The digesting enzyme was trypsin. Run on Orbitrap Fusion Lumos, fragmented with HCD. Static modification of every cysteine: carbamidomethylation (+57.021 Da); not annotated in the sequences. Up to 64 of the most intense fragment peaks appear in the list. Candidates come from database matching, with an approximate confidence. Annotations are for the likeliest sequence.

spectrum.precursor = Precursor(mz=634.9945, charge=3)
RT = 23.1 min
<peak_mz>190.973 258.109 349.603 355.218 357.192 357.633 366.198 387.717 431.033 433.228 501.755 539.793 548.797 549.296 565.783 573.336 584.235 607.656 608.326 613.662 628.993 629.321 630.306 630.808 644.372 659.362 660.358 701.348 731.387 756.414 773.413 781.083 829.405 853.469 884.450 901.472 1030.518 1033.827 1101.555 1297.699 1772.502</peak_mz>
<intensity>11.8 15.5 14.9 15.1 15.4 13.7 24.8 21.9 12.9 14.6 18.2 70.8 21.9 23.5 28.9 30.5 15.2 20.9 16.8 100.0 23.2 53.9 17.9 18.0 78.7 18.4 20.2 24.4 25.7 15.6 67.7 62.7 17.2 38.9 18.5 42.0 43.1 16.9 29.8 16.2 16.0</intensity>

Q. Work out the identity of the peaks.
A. 613.662 = precursor-CH4SO+++; 644.372 = y6; 773.413 = y7; 629.321 = precursor-NH3+++; 1030.518 = y9; 901.472 = y8; 573.336 = y5; 1101.555 = y10; 565.783 = b10++; 731.387 = b6; 366.198 = b6++; 701.348 = b13++; 628.993 = precursor-H2O+++; 660.358 = b5; 884.450 = y8-NH3; 501.755 = b9++; 630.808 = b11++ M+1; 630.306 = b11++; 829.405 = b15++; 258.109 = internal EQ; 357.192 = b6-H2O++

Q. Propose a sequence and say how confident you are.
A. IRDM(ox)KAAAEQEAAQQVK
Probability correct: 99%
Also possible: n/a

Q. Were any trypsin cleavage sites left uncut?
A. Cleavage did not occur after R2 and K5; the total is 2.

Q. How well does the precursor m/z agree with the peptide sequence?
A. The calculated m/z comes out at 634.9949, for an error of -0.7 ppm.